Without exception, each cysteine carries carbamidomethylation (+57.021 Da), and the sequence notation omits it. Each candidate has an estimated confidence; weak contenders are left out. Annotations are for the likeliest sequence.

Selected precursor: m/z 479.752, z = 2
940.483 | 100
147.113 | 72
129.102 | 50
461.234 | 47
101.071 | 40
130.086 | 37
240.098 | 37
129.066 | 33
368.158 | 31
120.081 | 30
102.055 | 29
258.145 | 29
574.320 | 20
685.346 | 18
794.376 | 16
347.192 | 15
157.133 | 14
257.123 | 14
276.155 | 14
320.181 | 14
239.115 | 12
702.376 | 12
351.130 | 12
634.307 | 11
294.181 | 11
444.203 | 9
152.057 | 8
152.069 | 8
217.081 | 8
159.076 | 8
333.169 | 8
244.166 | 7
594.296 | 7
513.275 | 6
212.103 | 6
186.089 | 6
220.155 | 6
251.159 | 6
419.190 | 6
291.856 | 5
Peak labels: 147.113 is y1, 276.155 is y2, 347.192 is y3, 461.234 is y4, 574.320 is y5, 702.376 is y6, 257.123 is b2, 129.102 is y1-H2O, 130.086 is y1-NH3, 258.145 is y2-H2O, 444.203 is y4-NH3, 685.346 is y6-NH3, 239.115 is b2-H2O, 240.098 is b2-NH3, 368.158 is b3-NH3, 594.296 is b5-H2O, 794.376 is b7-H2O, 101.071 is a1, 102.055 is immonium E
Matches:
  QQQLNAEK (99%)
Modified residues: none
Molecular formula: C39H67N13O15
Organism: Danio rerio
Order taken from the database: none

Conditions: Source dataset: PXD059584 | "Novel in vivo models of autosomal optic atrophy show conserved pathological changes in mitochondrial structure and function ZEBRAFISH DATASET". This sample is of Danio rerio origin. Digestion: trypsin. Instrument used: Q Exactive. Note that fragments of known charge are reported as if singly charged.